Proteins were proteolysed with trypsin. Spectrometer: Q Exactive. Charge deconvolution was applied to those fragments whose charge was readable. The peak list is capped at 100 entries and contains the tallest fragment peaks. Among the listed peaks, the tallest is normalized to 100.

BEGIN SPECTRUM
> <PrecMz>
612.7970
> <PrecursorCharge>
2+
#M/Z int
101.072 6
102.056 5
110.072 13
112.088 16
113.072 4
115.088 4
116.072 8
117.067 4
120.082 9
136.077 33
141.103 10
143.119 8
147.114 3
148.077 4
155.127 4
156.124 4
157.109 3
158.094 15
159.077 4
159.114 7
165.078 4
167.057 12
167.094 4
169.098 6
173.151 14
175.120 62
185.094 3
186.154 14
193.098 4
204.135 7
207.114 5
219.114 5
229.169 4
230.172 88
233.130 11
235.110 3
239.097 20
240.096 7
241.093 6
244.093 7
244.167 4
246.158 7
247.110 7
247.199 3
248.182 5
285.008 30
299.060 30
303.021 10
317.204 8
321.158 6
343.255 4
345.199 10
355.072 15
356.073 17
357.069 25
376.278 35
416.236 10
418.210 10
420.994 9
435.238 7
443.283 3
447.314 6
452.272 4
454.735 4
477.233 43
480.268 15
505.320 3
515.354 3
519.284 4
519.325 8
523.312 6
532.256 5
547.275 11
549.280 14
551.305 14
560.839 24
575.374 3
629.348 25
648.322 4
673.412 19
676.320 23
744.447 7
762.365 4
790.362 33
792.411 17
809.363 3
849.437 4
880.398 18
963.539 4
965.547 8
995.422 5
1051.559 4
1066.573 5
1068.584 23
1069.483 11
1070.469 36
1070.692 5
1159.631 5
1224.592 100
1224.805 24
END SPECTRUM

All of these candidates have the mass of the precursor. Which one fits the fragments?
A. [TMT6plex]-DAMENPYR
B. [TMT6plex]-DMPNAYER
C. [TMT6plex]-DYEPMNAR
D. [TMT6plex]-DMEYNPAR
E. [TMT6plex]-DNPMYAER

Option A: [TMT6plex]-DAMENPYR. Match counts for b and y ions: 10 for A, 3 for B, 4 for C, 4 for D and 3 for E.

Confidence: firm
Fragment matches:
mz,ion
175.12,y1
435.24,y3
549.28,y4
809.36,y6
880.40,y7
345.20,b1
416.24,b2
547.28,b3
676.32,b4
790.36,b5
157.11,y1-H2O
158.09,y1-NH3
321.16,y2-NH3
418.21,y3-NH3
532.26,y4-NH3
317.20,a1
519.28,a3
648.32,a4
762.37,a5
1224.59,prec
102.06,imm. E
112.09,imm. R-NH3
136.08,imm. Y
230.17,intact tag